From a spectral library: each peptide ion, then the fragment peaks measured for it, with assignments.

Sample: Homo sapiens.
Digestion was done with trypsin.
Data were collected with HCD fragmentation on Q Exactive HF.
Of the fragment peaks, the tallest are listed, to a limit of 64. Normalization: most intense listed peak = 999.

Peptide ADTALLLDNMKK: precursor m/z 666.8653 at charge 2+
120.081|206, 129.102|830 <y1-18>, 130.050|82, 130.086|155 <y1-17>,
133.061|179, 136.076|338, 141.066|110, 145.097|112 <int TA-28>,
147.113|270 <y1>, 155.081|101 <int TA-18>, 159.076|80 <a2>, 171.149|84,
173.092|170 <int TA>, 183.113|79, 185.129|114 <int AL>, 187.072|209 <b2>,
195.077|112, 199.071|98 <int DT-18>, 199.181|105, 205.875|845,
212.103|111, 217.082|79 <int DT>, 230.114|141, 231.098|177,
241.082|139, 244.093|203, 247.111|386, 251.102|309,
259.092|93, 270.108|531 <b3-18>, 275.208|156 <y2>, 279.098|176,
286.177|179 <int TAL>, 288.119|516 <b3>, 303.039|114, 303.059|83,
313.151|152, 336.119|192, 341.146|560 <b4-18>, 343.161|143 <int LDN>,
359.028|91, 359.156|319 <b4>, 383.193|88, 401.203|113 <int DTAL>,
403.121|80, 406.248|86 <y3>, 419.225|79, 444.244|83 <a5>,
454.231|117 <b5-18>, 472.242|221 <b5>, 503.281|91, 511.288|94,
520.291|251 <y4>, 532.309|180, 616.367|128, 635.317|297 <y5>,
651.323|100, 715.436|112, 748.402|662 <y6>, 759.434|145,
844.472|149, 861.486|999 <y7>, 974.571|431 <y8>, 1045.607|211 <y9>
ID confidence: almost certain, 99%